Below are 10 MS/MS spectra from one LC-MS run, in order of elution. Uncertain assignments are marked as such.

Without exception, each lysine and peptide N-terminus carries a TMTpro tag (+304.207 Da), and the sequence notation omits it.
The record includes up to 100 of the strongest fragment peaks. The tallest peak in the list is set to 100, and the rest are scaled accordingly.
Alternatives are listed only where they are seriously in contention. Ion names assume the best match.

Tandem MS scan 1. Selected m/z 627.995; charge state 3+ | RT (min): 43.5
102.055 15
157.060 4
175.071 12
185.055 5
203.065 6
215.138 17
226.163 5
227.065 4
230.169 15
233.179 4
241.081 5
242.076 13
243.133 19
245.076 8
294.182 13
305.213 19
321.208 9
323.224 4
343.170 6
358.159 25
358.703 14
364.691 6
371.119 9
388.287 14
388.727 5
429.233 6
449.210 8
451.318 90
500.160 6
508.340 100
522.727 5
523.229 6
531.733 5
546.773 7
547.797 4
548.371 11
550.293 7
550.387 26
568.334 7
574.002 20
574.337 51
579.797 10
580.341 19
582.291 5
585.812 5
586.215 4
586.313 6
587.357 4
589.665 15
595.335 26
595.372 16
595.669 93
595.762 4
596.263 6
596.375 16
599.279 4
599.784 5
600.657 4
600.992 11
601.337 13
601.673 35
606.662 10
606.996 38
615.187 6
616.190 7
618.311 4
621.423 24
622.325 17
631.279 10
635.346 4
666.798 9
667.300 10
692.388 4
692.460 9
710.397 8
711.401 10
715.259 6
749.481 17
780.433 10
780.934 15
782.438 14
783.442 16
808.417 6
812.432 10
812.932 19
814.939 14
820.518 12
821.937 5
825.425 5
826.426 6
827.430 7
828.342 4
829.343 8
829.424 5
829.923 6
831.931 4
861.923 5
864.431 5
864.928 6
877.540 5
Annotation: y1 (451.318), y2 (550.387), precursor-H3PO4+++ (595.335), y3 (621.423), whole tag (305.213), precursor-NH3+++ (622.325), y5 (749.481), immonium E (102.055), b4-H3PO4++ (358.703), b3-H3PO4++ (294.182), y6 (820.518), b10++ isotope (667.300), precursor-CH4SO+++ (606.662), b9++ (631.279), b10++ (666.798), y4 (692.460), b5-H2O++ (449.210), b8-H3PO4++ (546.773), b8++ isotope (596.263), b6-H2O++ isotope (523.229), b3++ (343.170), b6-H2O++ (522.727), b9-H3PO4++ (582.291), b6++ (531.733), y1++ (226.163), b8++ (595.762), b3-H3PO4 (587.357)
Plausible peptides: {"RGS[Phospho]ETM[Oxidation]AGAAVK": "99%"}
Mods: phosphorylation on S3 and oxidation on M6
Chemical formula: C63[13C]14H135N18[15N]4O27PS
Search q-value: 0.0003

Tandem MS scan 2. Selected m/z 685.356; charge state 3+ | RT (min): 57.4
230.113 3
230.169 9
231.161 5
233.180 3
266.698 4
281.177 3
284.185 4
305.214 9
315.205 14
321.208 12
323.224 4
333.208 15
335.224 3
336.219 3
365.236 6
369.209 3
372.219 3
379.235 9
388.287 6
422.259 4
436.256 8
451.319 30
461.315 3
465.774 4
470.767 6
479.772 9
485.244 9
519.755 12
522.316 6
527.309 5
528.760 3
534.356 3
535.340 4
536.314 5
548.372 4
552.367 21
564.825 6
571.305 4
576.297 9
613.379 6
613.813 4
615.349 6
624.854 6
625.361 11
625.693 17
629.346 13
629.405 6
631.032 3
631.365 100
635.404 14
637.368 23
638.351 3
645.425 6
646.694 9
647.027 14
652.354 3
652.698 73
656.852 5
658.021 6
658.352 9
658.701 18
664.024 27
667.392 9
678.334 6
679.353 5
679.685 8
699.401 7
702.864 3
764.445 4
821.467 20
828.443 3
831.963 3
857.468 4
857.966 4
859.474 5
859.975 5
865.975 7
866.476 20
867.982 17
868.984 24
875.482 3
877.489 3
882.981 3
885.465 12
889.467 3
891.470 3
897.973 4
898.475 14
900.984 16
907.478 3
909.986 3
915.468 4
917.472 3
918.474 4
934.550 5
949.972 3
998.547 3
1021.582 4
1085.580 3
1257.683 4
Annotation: precursor-H3PO4+++ (652.698), y1 (451.319), precursor-CH4SO+++ (664.024), y2 (552.367), y5-CH4SO (821.467), b3-H3PO4++ (315.205), y3-CH4SO (635.404), b9-H3PO4++ (629.346), y5 (885.465), b6-H2O++ (519.755), b7-H2O++ (576.297), b4-H3PO4++ (379.235), b5++ (485.244), b6-H3PO4++ (479.772), whole tag (305.214), precursor-NH3+++ (679.685), b5-H3PO4++ (436.256), y3 (699.401), b8-H3PO4++ (564.825), b9++ (678.334), b3-H3PO4 (629.405), b7-H3PO4++ (536.314), precursor-H2O+++ (679.353), b1++ (231.161), y6-CH4SO (934.550), b9-H3PO4 (1257.683), b8++ (613.813), y4-CH4SO (764.445), y2-NH3 (535.340), y7-CH4SO (1021.582), b6++ (528.760), b1 (461.315), y6 (998.547), y7 (1085.580), y4 (828.443), y2-H2O (534.356), b10-H3PO4++ (702.864)
Plausible peptides: {"RVS[Phospho]QNSLGEM[Oxidation]TK": "98%"}
Mods: phosphorylation on S3 and oxidation on M10
Chemical formula: C70[13C]14H147N20[15N]4O30PS
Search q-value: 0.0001

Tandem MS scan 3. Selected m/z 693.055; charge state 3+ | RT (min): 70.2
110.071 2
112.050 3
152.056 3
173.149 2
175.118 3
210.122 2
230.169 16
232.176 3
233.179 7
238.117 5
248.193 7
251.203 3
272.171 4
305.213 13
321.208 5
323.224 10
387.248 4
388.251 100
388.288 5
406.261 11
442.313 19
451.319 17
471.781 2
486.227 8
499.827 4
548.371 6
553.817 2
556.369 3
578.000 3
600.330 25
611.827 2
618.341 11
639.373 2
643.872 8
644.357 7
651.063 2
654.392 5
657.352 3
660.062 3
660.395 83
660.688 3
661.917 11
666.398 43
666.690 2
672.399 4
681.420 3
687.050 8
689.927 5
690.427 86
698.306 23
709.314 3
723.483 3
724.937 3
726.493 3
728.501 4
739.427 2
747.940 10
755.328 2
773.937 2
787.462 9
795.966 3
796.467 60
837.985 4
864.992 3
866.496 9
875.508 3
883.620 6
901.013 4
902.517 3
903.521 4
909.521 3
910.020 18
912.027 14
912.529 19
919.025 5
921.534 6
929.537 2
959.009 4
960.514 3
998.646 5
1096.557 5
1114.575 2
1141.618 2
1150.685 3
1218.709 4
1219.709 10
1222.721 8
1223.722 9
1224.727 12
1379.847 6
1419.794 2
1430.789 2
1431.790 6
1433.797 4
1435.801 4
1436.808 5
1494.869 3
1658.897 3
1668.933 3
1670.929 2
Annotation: y7++ (690.427), precursor-H3PO4+++ (660.395), y9++ (796.467), b3-H3PO4 (600.330), b3 (698.306), y2++ (442.313), y1 (451.319), whole tag (305.213), y6++ (661.917), y8++ (747.940), y9-H2O++ (787.462), b1 (486.227), precursor-H2O+++ (687.050), y2 (883.620), y7 (1379.847), y3 (998.646), b8-H3PO4 (1096.557), y3++ (499.827), y4++ (556.369), y8 (1494.869), b4-H3PO4 (657.352), y7-H2O++ (681.420), y8-NH3++ (739.427), b4 (755.328)
Plausible peptides: {"T[Phospho]PN[Deamidated]GPNIDKK": "90%"}
Mods: phosphorylation on T1 and deamidation on N3
Chemical formula: C70[13C]21H153N16[15N]6O29P

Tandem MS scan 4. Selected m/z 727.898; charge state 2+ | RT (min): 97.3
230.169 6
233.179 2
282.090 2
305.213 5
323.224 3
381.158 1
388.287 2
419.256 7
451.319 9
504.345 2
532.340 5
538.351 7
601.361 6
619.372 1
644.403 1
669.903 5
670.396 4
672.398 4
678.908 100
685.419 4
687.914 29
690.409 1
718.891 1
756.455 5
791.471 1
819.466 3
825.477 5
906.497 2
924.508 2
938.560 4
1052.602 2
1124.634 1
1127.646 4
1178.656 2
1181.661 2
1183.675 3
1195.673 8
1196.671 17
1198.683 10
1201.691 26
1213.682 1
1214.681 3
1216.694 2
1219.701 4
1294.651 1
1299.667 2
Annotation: precursor-H3PO4++ (678.908), y1 (451.319), b1 (419.256), y2 (538.351), b3-H3PO4 (601.361), b2 (532.340), y4 (756.455), whole tag (305.213), y5-H3PO4 (825.477), y6-H3PO4 (938.560), y3 (685.419), b4-H3PO4 (672.398), b5-H3PO4 (819.466), b6-H3PO4 (906.497), a2 (504.345), precursor-H2O++ (718.891)
Plausible peptides: {"NLS[Phospho]AFSK": "98%"}
Mods: phosphorylation on S3
Chemical formula: C50[13C]14H106N11[15N]4O20P
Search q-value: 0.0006

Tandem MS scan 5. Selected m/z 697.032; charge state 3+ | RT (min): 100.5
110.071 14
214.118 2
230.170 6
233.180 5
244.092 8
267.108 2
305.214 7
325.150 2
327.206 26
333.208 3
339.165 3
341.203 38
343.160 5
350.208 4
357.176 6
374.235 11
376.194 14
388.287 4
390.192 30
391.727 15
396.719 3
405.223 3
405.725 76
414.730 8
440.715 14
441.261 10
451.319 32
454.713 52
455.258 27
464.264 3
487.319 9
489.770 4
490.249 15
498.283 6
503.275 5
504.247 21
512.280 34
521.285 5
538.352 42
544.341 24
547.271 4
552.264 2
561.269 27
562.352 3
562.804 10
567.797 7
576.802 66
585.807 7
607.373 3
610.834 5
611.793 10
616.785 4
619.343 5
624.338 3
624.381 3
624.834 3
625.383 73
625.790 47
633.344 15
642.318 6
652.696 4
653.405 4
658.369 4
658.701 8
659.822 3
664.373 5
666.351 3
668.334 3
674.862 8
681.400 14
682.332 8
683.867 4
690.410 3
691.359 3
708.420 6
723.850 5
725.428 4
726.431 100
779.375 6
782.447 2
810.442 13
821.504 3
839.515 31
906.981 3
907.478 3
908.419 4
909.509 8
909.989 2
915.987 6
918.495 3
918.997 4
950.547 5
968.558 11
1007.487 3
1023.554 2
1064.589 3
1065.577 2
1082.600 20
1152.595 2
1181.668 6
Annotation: y4 (726.431), b5-H3PO4++ (405.725), y3 (625.383), b8-H3PO4++ (576.802), b5++ (454.713), b8++ (625.790), y2 (538.352), b4-H3PO4++ (341.203), b7-H3PO4++ (512.280), y1 (451.319), y5 (839.515), b4++ (390.192), b7++ (561.269), b6-H3PO4++ (455.258), b3-H3PO4 (544.341), b6++ (504.247), y7 (1082.600), b9-H3PO4++ (633.344), b4-H3PO4 (681.400), immonium H (110.071), b5-H3PO4 (810.442), y6 (968.558), b2-H3PO4 (487.319), internal NE (244.092), b6-H3PO4 (909.509), b9++ (682.332), whole tag (305.214), b4 (779.375), b3 (642.318), y8 (1181.668), y4-H2O (708.420), internal NEL (357.176), b10-H2O++ (723.850), internal EVN (343.160), y6-H2O (950.547), precursor-H3PO4+++ (664.373), b5 (908.419), b8-H2O++ (616.785), b10-H3PO4++ (683.867), internal NEL-H2O (339.165), precursor-NH3+++ (691.359), y5-H2O (821.504), b6 (1007.487), y7-H2O (1064.589), y3-H2O (607.373), internal EVN-H2O (325.150), internal HE (267.108), b8-H3PO4 (1152.595), b7-H3PO4 (1023.554), b7-H2O++ (552.264), y7-NH3 (1065.577), internal VN (214.118)
Plausible peptides: {"S[Phospho]LGHEVNELTSSK": "99%"}
Mods: phosphorylation on S1
Chemical formula: C74[13C]14H148N19[15N]4O32P
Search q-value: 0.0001

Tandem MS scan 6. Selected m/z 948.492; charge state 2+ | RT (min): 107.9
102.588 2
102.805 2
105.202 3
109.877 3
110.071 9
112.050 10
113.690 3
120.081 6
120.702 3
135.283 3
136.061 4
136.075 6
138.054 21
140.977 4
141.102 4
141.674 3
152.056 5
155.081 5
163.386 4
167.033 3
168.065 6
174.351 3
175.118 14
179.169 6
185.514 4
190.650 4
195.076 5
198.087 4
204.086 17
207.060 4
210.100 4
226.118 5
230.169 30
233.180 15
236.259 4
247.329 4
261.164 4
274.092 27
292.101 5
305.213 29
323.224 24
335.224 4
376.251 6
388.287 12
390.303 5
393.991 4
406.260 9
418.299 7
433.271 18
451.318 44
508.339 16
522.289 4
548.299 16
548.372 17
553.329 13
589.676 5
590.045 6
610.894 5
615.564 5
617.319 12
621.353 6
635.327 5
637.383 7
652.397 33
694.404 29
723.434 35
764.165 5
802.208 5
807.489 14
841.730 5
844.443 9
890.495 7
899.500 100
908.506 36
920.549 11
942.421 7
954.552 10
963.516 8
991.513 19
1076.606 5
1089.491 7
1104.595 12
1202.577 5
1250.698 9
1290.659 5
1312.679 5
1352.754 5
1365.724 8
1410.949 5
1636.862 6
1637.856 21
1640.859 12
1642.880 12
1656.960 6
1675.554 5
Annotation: precursor-H3PO4++ (899.500), y1 (451.318), y4 (694.404), whole tag (305.213), b6-H3PO4 (991.513), b1 (433.271), y2 (508.339), b2 (548.299), y5 (807.489), b7-H3PO4 (1104.595), b3-H3PO4 (617.319), y6 (954.552), y9-H3PO4 (1250.698), b5-H3PO4 (844.443), y10-H3PO4 (1365.724), b6 (1089.491), y3 (637.383), b5 (942.421), immonium F (120.081), b7 (1202.577), b9-H3PO4 (1290.659)
Plausible peptides: {"QDS[Phospho]LNFIGEGK": "75%"}

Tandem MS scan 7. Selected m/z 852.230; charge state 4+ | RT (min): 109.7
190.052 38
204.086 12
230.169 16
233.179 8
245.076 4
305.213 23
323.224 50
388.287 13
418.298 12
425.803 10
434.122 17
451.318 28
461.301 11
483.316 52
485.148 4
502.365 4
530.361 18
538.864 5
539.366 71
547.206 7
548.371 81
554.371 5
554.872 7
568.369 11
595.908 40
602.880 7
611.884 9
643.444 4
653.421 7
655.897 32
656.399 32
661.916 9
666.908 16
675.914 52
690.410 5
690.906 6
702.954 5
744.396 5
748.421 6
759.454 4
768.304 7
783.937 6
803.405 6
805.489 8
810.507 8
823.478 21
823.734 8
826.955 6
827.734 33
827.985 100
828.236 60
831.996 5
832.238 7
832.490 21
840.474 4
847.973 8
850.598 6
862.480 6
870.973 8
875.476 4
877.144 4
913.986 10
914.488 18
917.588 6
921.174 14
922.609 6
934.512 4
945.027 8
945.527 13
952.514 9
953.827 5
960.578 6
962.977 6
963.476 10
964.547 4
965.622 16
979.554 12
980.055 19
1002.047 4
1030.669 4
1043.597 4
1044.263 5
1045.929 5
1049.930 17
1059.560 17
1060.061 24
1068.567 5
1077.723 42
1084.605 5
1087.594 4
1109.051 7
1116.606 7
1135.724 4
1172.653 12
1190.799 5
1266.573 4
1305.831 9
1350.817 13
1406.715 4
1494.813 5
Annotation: precursor-H3PO4++++ isotope (827.985), y2 (548.371), y4++ (539.366), precursor-H3PO4++++ 2nd isotope (828.236), b3++ (483.316), y4 (1077.723), y5++ (595.908), precursor-H3PO4++++ (827.734), y1 (451.318), b14-H3PO4++ isotope (1060.061), whole tag (305.213), b10-H3PO4++ (823.478), y12-NH3++ (980.055), y2-H2O (530.361), b14-H3PO4++ (1059.560), b3 (965.622), b7-H3PO4++ (666.908), y12-H2O++ (979.554), b1 (418.298), b5++ (568.369), b2++ (425.803), y6 (1305.831), b12-H3PO4++ (952.514), precursor-NH3++++ (847.973), b6-H3PO4++ (602.880), y6++ (653.421), b2 (850.598), y5 (1190.799), y18++ (1494.813), y9++ (831.996), y7++ (702.954), internal IPK (643.444), b13-H3PO4++ (1002.047), b5 (1135.724)
Plausible peptides: {"LKN[Deamidated]GLS[Phospho]QPSEEEVDIPKPK": "85%"}
Mods: deamidation on N3 and phosphorylation on S6
Chemical formula: C124[13C]28H254N27[15N]8O48P

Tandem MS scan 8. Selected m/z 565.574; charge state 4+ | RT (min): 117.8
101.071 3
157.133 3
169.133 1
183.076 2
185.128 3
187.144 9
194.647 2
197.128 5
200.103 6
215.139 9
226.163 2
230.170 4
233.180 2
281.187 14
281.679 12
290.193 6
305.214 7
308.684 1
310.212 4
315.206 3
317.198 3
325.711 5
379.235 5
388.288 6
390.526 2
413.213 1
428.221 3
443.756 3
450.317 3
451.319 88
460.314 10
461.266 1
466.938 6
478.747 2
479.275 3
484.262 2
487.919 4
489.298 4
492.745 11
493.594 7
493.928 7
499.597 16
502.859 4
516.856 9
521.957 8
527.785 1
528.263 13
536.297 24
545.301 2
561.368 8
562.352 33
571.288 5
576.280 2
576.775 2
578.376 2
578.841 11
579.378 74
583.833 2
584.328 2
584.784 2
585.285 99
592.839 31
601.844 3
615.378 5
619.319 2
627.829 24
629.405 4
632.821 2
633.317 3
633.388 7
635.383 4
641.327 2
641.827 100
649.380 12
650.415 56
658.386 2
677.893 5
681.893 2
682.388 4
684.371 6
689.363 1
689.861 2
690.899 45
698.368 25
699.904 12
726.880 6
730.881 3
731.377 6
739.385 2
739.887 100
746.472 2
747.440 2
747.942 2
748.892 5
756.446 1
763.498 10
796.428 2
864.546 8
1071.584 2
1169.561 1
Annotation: b8++ (641.827), b10-H2O++ (739.887), b7++ (585.285), y1 (451.319), y2 (579.378), y3 (650.415), y2-NH3 (562.352), b8-H3PO4++ (592.839), b9++ (698.368), b7-H3PO4++ (536.297), b6++ (528.263), y2-NH3++ (281.679), b10-H3PO4++ (699.904), b9-H3PO4++ (649.380), b5++ (492.745), y4 (763.498), internal LT-CO (187.144), internal LT (215.139), y2-H2O (561.368), y5 (864.546), y3-NH3 (633.388), whole tag (305.214), y2++ (290.193), internal AQ (200.103), b10++ (748.892), internal LT-H2O (197.128), b4-H3PO4++ (379.235), y3++ (325.711), b3-H3PO4 (629.405), b4++ (428.221), immonium Q (101.071), b6-H3PO4++ (479.275), b8-NH3++ (633.317), internal LA (185.128), b5-H3PO4++ (443.756), internal LA-CO (157.133), y3-NH3++ (317.198), b3-H3PO4++ (315.206), y1++ (226.163), b8-H2O++ (632.821), b11-H2O++ (796.428), b7-NH3++ (576.775), y4-NH3 (746.472), b7-H3PO4 (1071.584), b9-NH3++ (689.861), b7-H2O++ (576.280), b7 (1169.561), b9-H2O++ (689.363), b11-H3PO4++ (756.446)
Plausible peptides: {"RVS[Phospho]QEANLLTLAQK": "95%"}
Mods: phosphorylation on S3
Chemical formula: C83[13C]14H170N23[15N]4O31P
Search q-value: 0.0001

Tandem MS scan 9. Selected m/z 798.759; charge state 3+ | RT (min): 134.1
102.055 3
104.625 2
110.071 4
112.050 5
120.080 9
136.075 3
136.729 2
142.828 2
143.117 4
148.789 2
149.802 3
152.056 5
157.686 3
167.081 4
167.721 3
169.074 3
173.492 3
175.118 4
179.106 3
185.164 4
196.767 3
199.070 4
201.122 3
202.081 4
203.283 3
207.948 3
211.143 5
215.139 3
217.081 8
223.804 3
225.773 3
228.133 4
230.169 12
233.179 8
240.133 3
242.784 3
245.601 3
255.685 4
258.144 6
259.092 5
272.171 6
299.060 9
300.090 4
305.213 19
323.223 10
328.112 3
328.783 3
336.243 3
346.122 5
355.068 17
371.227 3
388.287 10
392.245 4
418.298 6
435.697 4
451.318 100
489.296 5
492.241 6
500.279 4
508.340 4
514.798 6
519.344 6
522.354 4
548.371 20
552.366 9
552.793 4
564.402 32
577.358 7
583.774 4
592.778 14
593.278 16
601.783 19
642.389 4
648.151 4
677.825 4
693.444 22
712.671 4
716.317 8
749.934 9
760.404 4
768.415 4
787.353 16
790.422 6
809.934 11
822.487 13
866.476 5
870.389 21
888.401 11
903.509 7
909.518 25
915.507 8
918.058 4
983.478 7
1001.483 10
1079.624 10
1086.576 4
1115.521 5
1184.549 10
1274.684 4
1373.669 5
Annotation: y1 (451.318), y2 (564.402), y5 (909.518), y3 (693.444), b5-H2O (870.389), whole tag (305.213), b4 (787.353), y4 (822.487), b5 (888.401), b8-H2O (1184.549), y7 (1079.624), b6 (1001.483), internal SE (217.081), b3 (716.317), b6-H2O (983.478), b6-H3PO4 (903.509), b5-H3PO4 (790.422), internal SLG (258.144), b7 (1115.521), internal SEE (346.122), b2-H3PO4 (489.296), internal EE (259.092), internal SE-H2O (199.070), b10-H3PO4 (1274.684), internal LN (228.133), internal NS (202.081), internal SL (201.122), internal SLGI (371.227), internal SEE-H2O (328.112), immonium E (102.055), internal TL (215.139), internal SLG-H2O (240.133)
Plausible peptides: {"TT[Phospho]EATLNSLGISEELK": "70%", "T[Phospho]TEATLNSLGISEELK": "30%"}
Localization is not certain.

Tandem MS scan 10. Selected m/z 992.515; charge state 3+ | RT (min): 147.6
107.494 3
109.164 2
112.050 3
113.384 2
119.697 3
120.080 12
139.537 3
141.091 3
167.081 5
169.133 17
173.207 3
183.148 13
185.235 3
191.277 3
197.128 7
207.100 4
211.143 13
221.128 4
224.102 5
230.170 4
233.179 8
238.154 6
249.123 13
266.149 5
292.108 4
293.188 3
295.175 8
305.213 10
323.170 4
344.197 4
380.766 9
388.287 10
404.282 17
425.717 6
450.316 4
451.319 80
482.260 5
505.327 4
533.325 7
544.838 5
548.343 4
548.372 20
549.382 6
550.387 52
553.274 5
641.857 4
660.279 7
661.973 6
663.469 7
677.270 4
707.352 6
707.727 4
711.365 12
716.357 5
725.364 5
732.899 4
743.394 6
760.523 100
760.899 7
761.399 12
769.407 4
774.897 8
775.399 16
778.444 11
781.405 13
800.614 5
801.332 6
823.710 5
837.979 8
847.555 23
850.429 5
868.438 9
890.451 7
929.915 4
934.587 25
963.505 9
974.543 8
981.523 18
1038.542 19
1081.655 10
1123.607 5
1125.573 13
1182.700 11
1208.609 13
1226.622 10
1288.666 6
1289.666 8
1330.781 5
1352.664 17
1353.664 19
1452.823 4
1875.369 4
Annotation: y4 (760.523), y1 (451.319), y2 (550.387), y6 (934.587), y5 (847.555), b11-H3PO4 isotope (1353.664), b11-H3PO4 (1352.664), b1 (404.282), internal PV-CO (169.133), internal FT (249.123), internal PI-CO (183.148), b9-H3PO4 (1208.609), internal PI (211.143), immonium F (120.080), y8 (1182.700), whole tag (305.213), y7 (1081.655), y4++ (380.766), b6-H3PO4 (963.505), y3 (663.469), internal PV (197.128), b2 (533.325), b5-H3PO4 (850.429), a2 (505.327), internal PVF (344.197), internal FT-CO (221.128)
Plausible peptides: {"VQ[Deamidated]M[Oxidation]T[Phospho]SLGSTGSPVFTFSSPIVK": "90%"}
Mods: deamidation on Q2, oxidation on M3 and phosphorylation on T4
Chemical formula: C118[13C]14H214N25[15N]4O43PS

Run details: Experimental condition: fraction: 1. The protease here was trypsin. Note that fragmentation was by HCD.